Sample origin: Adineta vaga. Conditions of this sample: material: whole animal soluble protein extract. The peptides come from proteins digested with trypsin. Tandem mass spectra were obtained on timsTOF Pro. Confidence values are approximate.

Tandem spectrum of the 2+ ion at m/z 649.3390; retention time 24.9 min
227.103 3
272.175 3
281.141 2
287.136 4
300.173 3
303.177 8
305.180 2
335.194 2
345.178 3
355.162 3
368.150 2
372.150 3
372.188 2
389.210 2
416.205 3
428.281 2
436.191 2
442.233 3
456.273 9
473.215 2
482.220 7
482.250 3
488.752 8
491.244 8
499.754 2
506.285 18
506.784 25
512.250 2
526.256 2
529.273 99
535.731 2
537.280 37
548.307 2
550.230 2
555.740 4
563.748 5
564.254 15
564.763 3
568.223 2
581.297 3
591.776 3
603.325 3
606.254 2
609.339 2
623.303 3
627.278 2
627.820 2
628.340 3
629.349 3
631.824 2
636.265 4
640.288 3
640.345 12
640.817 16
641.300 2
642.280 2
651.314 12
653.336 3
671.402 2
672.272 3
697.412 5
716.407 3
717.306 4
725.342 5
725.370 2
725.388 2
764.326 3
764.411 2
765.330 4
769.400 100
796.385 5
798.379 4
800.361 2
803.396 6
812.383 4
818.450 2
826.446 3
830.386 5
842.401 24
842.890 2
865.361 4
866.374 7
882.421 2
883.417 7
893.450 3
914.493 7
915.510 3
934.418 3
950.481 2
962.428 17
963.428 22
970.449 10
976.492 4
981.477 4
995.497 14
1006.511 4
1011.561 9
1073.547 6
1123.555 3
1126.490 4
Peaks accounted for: y2 +QR at 303.177 | y4 +PE at 529.273 | y7 +PTD at 842.401 | y8^2+ +R at 499.754 | b2 +IW at 300.173 | b3 +R at 456.273 | b6 +PTD at 769.400 | b8 +PE at 995.497 | b9 +Q at 1123.555 | y4-NH3 at 512.250 | y5-NH3 at 627.278 | y8-NH3 at 981.477 | y8-NH3^2+ at 491.244 | a2 at 272.175 | a3 at 428.281 | prec-NH3^2+ at 640.817 | int. PE at 227.103 | int. PEQ at 355.162
Proposed peptide: IWRPTDPEQR
Confidence: fairly confident
Formula: C57H88N18O17
Calculated mass: 1296.6575 Da
Explained intensity: 42%
Backbone bonds with an ion: 5 of 9
Observed mass: 1296.663 Da